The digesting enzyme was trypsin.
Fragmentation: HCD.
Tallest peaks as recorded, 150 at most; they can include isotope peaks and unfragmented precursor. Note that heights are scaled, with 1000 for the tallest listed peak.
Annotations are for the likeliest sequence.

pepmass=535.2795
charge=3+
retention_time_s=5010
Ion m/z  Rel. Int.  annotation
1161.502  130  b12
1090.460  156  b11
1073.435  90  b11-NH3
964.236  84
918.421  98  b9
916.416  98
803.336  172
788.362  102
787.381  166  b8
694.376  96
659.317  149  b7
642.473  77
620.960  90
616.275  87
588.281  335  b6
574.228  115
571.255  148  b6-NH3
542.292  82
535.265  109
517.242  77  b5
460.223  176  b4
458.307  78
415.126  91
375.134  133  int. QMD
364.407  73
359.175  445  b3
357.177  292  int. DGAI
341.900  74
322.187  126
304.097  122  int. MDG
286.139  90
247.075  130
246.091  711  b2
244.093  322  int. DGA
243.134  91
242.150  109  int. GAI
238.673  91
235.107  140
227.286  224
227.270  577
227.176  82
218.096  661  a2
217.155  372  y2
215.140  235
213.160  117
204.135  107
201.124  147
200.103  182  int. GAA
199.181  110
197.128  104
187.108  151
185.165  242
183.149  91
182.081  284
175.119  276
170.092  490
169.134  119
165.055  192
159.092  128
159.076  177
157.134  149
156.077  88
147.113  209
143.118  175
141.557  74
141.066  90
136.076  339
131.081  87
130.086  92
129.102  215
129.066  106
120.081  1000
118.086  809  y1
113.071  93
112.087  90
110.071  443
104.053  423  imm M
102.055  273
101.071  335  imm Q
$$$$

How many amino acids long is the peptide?
It has 16 residues.

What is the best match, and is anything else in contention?
#1 NMITGAAQMDGAILVV 0.99

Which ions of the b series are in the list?
b2, b3, b4, b5, b6, b7, b8, b9, b11 and b12.